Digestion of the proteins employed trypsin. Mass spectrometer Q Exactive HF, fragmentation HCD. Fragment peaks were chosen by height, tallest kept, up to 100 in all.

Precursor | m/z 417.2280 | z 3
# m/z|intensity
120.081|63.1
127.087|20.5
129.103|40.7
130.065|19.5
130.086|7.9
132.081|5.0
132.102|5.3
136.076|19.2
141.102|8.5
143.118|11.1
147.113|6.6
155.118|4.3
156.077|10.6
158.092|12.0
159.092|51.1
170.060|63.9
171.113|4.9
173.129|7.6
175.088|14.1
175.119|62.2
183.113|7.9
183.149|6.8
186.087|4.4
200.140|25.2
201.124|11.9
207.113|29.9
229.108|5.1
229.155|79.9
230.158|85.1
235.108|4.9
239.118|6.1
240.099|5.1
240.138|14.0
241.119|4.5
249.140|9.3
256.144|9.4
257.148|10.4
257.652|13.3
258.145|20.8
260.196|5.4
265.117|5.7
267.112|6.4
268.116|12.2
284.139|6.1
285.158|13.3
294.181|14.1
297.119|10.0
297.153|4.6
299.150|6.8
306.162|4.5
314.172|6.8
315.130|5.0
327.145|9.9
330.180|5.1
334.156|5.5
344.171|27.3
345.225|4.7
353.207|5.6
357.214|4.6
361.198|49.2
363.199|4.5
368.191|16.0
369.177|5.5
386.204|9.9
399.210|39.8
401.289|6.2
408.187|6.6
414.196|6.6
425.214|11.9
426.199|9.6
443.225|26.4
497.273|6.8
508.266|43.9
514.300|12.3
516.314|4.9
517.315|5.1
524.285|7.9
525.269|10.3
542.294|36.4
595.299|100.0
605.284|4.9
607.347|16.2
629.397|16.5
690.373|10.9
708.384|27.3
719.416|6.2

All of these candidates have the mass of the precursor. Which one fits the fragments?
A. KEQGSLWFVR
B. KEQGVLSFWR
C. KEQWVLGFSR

Which one? B, KEQGVLSFWR.

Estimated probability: 99%
Annotated peaks: [(120.081, "imm(F)"), (158.092, "y1-NH3"), (159.092, "imm(W)"), (173.129, "int LS-CO"), (175.119, "y1"), (183.113, "int LS-H2O"), (186.087, "int QG"), (201.124, "int LS"), (207.113, "int SF-CO"), (235.108, "int SF"), (241.119, "b2-NH3"), (258.145, "b2"), (285.158, "int QGV"), (297.119, "int EQG-H2O"), (306.162, "int FW-CO"), (315.130, "int EQG"), (334.156, "int FW"), (344.171, "y2-NH3"), (357.214, "int GVLS"), (361.198, "y2"), (363.199, "b7-NH3++"), (368.191, "b3-H2O"), (369.177, "b3-NH3"), (386.204, "b3"), (414.196, "int EQGV"), (425.214, "b4-H2O"), (426.199, "b4-NH3"), (443.225, "b4"), (508.266, "y3"), (514.300, "a5"), (524.285, "b5-H2O"), (525.269, "b5-NH3"), (542.294, "b5"), (595.299, "y4"), (690.373, "y5-H2O"), (708.384, "y5")]